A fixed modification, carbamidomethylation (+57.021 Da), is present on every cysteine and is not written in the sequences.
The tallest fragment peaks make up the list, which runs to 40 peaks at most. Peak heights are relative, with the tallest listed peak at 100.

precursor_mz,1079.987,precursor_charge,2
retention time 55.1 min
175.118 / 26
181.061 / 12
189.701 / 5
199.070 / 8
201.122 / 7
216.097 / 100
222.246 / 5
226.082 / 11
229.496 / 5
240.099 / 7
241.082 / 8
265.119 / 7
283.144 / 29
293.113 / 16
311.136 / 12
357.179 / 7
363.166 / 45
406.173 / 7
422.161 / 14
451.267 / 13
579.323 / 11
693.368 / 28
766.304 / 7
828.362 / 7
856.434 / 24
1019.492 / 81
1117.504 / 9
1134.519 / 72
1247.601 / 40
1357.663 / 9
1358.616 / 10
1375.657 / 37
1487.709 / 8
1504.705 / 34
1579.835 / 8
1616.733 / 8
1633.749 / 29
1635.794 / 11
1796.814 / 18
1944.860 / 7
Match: SQFYEEQIDYYNQYIR [99%]
Modifications: none
Monoisotopic mass: 2157.9643 Da
Bond coverage: 13 of 15
Order not fixed by the main ion series: S1-Q2, Y14-I15
Explained peaks:
175.118 / 26 = y1+
181.061 / 12 = ?
189.701 / 5 = ?
199.070 / 8 = b2-NH3+
201.122 / 7 = ?
216.097 / 100 = b2+
222.246 / 5 = ?
226.082 / 11 = ?
229.496 / 5 = ?
240.099 / 7 = ?
241.082 / 8 = ?
265.119 / 7 = int. YE-CO
283.144 / 29 = int. FY-CO
293.113 / 16 = int. YE
311.136 / 12 = int. FY
357.179 / 7 = int. QID
363.166 / 45 = b3+
406.173 / 7 = int. YNQ
422.161 / 14 = ?
451.267 / 13 = y3+
579.323 / 11 = y4+
693.368 / 28 = y5+
766.304 / 7 = b6-H2O+
828.362 / 7 = ?
856.434 / 24 = y6+
1019.492 / 81 = y7+
1117.504 / 9 = y8-NH3+
1134.519 / 72 = y8+
1247.601 / 40 = y9+
1357.663 / 9 = y10-H2O+
1358.616 / 10 = ?
1375.657 / 37 = y10+
1487.709 / 8 = ?
1504.705 / 34 = y11+
1579.835 / 8 = ?
1616.733 / 8 = y12-NH3+
1633.749 / 29 = y12+
1635.794 / 11 = ?
1796.814 / 18 = y13+
1944.860 / 7 = ?

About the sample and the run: Enzymatic digestion was performed using trypsin. Acquisition was done on Orbitrap Fusion Lumos.